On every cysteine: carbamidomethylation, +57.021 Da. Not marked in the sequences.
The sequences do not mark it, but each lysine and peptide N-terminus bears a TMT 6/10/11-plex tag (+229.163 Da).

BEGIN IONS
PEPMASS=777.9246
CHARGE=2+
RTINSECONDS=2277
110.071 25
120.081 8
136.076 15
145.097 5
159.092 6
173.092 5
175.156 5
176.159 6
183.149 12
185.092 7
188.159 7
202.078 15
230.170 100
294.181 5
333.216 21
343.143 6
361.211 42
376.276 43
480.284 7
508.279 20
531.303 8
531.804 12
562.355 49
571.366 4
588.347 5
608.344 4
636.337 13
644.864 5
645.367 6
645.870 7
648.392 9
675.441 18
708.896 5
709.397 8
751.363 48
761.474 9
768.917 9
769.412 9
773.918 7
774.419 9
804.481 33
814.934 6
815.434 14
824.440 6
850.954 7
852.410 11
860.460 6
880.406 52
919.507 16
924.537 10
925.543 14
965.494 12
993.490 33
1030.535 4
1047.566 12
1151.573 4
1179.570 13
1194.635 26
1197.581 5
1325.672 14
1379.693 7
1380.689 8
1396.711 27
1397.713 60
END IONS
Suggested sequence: MFQDEIWK [firm]
Monoisotopic mass: 1553.8318 Da; Mass error: +1.8 ppm; Backbone bonds with an ion: 7 of 7; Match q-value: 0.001
Fragment ions: 230.17 (whole tag), 880.41 (b5), 562.36 (y2), 751.36 (b4), 376.28 (y1), 361.21 (b1), 804.48 (y4), 993.49 (b6), 1194.64 (y7), 333.22 (a1), 508.28 (b2), 675.44 (y3), 919.51 (y5), 636.34 (b3), 1179.57 (b7), 965.49 (a6), 1047.57 (y6), 852.41 (a5), 769.41 (prec-NH3^2), 768.92 (prec-H2O^2), 120.08 (F immonium), 480.28 (a2), 159.09 (W immonium), 1030.54 (y6-NH3), 1151.57 (a7), 608.34 (a3)

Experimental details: The material is from Chryseobacterium sp. P567. Experimental condition: strain: WX1; material: cells; time: 24 h; medium: doxycycline degradation medium. Protein cleavage by trypsin. Instrument: Orbitrap Exploris 480; fragmentation: HCD.